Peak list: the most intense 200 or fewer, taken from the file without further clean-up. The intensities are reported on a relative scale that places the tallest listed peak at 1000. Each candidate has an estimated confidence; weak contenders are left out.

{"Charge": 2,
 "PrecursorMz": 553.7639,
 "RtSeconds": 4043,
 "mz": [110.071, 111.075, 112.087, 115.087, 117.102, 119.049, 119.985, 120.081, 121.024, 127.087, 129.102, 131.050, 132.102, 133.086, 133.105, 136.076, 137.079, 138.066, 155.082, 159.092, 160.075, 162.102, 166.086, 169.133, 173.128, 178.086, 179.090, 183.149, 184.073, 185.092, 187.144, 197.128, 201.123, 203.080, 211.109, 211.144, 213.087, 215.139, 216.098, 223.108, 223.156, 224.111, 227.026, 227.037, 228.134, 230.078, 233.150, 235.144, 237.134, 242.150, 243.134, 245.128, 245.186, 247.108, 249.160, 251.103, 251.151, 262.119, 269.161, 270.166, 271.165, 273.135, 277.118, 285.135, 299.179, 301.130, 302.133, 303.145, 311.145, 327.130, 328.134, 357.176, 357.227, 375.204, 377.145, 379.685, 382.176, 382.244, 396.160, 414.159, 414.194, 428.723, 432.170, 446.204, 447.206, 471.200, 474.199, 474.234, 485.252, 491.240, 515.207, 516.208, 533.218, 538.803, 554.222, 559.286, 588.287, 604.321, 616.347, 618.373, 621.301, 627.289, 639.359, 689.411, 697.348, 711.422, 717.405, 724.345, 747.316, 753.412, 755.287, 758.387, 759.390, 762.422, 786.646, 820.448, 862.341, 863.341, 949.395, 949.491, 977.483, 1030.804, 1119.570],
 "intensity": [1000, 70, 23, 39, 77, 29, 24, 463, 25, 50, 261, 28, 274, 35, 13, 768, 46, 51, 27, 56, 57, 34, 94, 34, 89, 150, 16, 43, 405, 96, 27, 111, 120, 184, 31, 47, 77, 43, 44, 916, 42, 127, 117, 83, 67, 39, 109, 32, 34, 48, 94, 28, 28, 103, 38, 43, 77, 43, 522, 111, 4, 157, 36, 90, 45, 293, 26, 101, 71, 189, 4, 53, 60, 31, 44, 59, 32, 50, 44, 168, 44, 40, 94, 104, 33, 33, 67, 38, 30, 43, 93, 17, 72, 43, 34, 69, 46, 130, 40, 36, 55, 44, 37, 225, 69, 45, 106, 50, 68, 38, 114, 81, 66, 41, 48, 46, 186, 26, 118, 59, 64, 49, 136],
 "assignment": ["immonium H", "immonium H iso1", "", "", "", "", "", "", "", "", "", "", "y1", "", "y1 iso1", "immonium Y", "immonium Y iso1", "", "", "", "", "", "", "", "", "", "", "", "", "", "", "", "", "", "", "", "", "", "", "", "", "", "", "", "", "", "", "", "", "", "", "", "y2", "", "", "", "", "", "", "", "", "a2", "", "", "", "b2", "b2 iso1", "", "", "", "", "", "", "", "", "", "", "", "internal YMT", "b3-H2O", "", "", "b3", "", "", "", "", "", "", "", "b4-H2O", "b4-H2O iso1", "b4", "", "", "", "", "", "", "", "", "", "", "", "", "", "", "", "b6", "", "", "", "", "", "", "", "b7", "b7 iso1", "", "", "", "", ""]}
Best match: HYMTVDDLL, near certain, 99%
Calculated monoisotopic mass: 1105.5114 Da
Precursor mass error: +1.7 ppm
Matched intensity: 28%
Bonds covered: 6 of 8
Protein: Liprin-beta-1 (PPFIBP1, Q86W92)
Taxon: Homo sapiens
Measured neutral mass: 1105.513 Da
Order not shown by the fragments: H1-Y2, V5-D6

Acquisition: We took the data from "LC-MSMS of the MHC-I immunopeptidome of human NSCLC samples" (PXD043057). Species of origin: Homo sapiens. Digestion: none; peptides measured without protease treatment. The mass spectrometer used for acquisition was orbitrap.